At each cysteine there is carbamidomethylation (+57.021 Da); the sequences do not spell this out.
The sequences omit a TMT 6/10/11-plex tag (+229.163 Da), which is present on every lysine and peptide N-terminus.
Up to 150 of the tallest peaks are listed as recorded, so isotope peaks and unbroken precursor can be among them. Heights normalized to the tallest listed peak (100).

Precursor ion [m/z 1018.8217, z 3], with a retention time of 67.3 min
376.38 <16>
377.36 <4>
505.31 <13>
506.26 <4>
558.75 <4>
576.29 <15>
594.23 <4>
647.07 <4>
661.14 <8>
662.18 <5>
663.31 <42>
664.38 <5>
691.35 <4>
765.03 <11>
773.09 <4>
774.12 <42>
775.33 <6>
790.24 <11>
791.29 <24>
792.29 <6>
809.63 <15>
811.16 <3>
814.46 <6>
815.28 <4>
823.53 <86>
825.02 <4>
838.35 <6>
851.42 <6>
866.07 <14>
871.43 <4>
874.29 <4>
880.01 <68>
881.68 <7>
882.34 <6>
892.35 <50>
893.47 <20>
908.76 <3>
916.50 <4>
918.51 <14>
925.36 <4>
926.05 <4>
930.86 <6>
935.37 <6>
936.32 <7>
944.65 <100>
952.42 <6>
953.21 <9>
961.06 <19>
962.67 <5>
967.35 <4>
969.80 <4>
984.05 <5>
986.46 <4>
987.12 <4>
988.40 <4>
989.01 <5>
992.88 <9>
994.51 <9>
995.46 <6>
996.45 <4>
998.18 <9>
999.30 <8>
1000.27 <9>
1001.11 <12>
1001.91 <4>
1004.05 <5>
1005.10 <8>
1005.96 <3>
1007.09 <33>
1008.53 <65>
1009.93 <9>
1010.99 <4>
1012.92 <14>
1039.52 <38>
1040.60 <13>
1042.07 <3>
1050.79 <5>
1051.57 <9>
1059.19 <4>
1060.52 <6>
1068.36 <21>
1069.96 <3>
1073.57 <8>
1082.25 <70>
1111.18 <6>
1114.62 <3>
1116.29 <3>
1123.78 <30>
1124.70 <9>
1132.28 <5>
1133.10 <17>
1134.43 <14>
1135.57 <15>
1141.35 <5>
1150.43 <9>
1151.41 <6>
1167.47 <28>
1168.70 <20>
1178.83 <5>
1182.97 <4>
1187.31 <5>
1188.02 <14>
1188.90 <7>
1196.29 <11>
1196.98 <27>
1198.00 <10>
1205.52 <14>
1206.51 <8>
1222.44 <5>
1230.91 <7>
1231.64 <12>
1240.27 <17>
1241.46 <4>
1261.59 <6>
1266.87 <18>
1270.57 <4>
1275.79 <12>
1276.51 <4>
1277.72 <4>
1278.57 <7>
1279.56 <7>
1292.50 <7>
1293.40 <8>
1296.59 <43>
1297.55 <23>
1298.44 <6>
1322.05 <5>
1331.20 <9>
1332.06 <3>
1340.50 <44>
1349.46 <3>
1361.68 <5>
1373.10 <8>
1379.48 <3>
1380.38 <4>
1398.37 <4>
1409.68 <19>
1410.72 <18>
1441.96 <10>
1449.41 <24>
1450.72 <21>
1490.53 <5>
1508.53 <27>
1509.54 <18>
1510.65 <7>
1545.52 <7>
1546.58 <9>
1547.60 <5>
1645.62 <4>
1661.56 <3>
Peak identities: 505.31 y2, 506.26 y2 isotope, 576.29 y3, 661.14 b4, 663.31 y4, 664.38 y4 isotope, 774.12 y11 2+, 790.24 b5, 791.29 y5, 792.29 y5 isotope, 823.53 b13 2+, 838.35 y12 2+, 880.01 b14 2+, 892.35 y6, 893.47 y6 isotope, 925.36 y14 2+, 944.65 b15 2+, 961.06 y15 2+, 1008.53 b16 2+, 1012.92 precursor-H2O 3+, 1039.52 y7, 1040.60 y7 isotope, 1082.25 b17 2+, 1133.10 y18 2+, 1134.43 b8, 1167.47 y8, 1196.98 b19 2+, 1205.52 b9, 1206.51 b9 isotope, 1240.27 b20 2+, 1275.79 b21 2+, 1278.57 y9-H2O, 1279.56 y9-NH3, 1292.50 b10, 1296.59 y9, 1297.55 y9 isotope, 1331.20 b22-H2O 2+, 1340.50 b22 2+, 1379.48 b11, 1409.68 y10, 1410.72 y10 isotope, 1490.53 b12-H2O, 1508.53 b12, 1509.54 b12 isotope, 1546.58 y11, 1547.60 y11 isotope, 1645.62 b13
Top candidate: SQSEEQSEASSEHLEQFTQSAEK
Assignment confidence: 99%
Modified residues: only the fixed ones; Calculated mass: 3053.4467 Da; Share of listed intensity explained: 59%; Cleavages seen: 17 of 22; Protein match: Soluble lamin-associated protein of 75 kDa (Fam169a, Q5XG69); Residues: 604-626; Observed mass: 3053.443 Da; Residues the ladder does not order: S1-E4, Q6-E8

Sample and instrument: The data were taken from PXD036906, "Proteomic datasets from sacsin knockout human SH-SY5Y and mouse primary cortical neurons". Sample: Mus musculus. The protein sample was treated with trypsin for digestion. Method used for fragmentation: CID. The fragment scans are low resolution (about ±0.5 m/z).